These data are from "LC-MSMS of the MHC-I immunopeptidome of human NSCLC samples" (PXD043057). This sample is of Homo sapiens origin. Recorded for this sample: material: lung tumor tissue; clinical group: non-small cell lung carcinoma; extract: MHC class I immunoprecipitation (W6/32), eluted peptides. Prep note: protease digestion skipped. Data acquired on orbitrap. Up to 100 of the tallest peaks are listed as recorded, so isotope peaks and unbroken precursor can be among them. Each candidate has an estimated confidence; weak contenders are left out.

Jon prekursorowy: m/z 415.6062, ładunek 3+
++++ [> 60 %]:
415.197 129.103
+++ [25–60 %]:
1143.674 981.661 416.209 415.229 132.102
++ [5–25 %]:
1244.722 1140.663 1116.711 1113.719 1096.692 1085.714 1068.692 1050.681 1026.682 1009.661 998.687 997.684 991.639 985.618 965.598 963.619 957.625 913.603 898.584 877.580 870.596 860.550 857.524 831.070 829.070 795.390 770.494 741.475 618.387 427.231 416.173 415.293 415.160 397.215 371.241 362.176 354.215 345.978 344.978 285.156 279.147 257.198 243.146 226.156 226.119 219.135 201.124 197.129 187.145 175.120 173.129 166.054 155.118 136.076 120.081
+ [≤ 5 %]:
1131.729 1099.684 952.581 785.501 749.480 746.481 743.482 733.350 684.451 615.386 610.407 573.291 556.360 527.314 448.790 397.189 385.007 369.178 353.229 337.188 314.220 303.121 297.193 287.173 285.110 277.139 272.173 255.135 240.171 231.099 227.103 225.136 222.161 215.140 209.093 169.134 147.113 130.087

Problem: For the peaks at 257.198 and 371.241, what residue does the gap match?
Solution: Peak-to-peak difference 114.043; matches asparagine (N), residue mass 114.043.

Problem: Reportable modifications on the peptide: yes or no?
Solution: No, none.

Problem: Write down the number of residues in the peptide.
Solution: 11 residues.

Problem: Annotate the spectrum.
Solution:
129.103	b2 2+
132.102	y1
201.124	y2-H2O
219.135	y2
240.171	b2-NH3
257.198	b2
287.173	int. GKT
314.220	b5 2+
353.229	b3-H2O
354.215	b3-NH3
371.241	b3
448.790	b8-NH3 2+
610.407	b5-NH3
618.387	y6
684.451	b6
746.481	y7
913.603	b8
998.687	a9
1009.661	b9-NH3
1026.682	b9
1085.714	a10
1096.692	b10-NH3
1099.684	y10-NH3
1113.719	b10
1116.711	y10

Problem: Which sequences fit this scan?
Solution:
#1 KKNKKGKTISL | 99%

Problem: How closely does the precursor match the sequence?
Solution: Computed m/z 415.6065, giving -0.7 ppm error.

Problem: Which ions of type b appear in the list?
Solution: b2, b3, b5, b6, b8, b9 and b10.